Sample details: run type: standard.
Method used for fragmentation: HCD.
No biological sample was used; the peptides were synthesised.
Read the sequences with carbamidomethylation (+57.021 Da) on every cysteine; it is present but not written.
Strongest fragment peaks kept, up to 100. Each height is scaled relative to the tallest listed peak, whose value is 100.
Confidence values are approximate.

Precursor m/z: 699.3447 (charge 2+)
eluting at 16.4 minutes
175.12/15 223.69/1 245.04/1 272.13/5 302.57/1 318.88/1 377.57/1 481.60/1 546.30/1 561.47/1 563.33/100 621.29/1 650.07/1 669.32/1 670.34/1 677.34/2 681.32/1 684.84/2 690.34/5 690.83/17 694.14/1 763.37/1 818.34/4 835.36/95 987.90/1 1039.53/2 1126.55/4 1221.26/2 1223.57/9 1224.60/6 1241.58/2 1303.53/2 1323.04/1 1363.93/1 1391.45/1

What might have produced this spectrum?
RDSPTYDPYKR [0.99]

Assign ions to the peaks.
[(563.33, "y4"), (835.36, "b7"), (690.83, "prec-NH3^2"), (175.12, "y1"), (1223.57, "b10"), (690.34, "prec-H2O^2"), (272.13, "b2"), (818.34, "b7-NH3"), (1126.55, "y9"), (1241.58, "y10"), (1039.53, "y8"), (546.30, "y4-NH3"), (621.29, "y10^2")]

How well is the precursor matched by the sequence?
Since the calculated m/z is 699.3440, the error works out to +0.9 ppm.

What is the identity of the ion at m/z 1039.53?
At m/z 1039.53 the ion is y8, which denotes the last 8 residues (PTYDPYKR), charge 1+.

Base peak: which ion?
What appears at m/z 563.33 is y4, namely the last 4 residues (PYKR), charge 1+.